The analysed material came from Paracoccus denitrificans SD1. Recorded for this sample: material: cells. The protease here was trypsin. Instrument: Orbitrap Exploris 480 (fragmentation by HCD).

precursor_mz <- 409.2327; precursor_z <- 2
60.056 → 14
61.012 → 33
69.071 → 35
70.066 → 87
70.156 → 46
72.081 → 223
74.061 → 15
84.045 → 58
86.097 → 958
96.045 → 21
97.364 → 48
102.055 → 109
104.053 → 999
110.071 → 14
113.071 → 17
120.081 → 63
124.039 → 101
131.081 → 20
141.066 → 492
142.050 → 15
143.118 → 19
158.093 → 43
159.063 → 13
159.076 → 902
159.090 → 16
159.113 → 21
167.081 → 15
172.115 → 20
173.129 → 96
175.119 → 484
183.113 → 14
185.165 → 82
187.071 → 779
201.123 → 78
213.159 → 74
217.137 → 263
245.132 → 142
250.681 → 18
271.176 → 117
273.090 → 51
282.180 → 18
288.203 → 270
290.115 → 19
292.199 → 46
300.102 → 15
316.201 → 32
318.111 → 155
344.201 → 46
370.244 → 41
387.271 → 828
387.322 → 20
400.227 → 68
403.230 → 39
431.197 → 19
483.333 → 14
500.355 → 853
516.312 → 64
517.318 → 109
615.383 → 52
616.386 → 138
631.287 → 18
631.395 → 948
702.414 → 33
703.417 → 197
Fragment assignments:
- 175.119: y1
- 288.203: y2
- 387.271: y3
- 500.355: y4
- 250.681: y4 2+
- 631.395: y5
- 316.201: y5 2+
- 187.071: b2
- 318.111: b3
- 431.197: b4
- 158.093: y1-NH3
- 271.176: y2-NH3
- 370.244: y3-NH3
- 483.333: y4-NH3
- 300.102: b3-H2O
- 159.076: a2
- 290.115: a3
- 400.227: parent-H2O 2+
- 185.165: LV-CO internal
- 213.159: LV internal
- 217.137: ML-CO internal
- 245.132: ML internal
- 344.201: MLV internal
- 72.081: Imm-V
- 84.045: Imm-E-H2O
- 86.097: Imm-L/I
- 102.055: Imm-E
- 104.053: Imm-M
Candidate: GEMLVIR (prob. 99%)
Modifications: none
Formula: C35H64N10O10S
Theoretical neutral mass: 816.4528 Da
Mass error: -2.3 ppm
Share of listed intensity explained: 80%
Observed mass: 816.451 Da
Residues whose order the peaks leave open: G1-E2
Likely interfering peptide: ISVLIDR, 2+, precursor 408.25. Ions: b2 201.123, y3 403.230, y4 516.312, y5 615.383, y6 702.414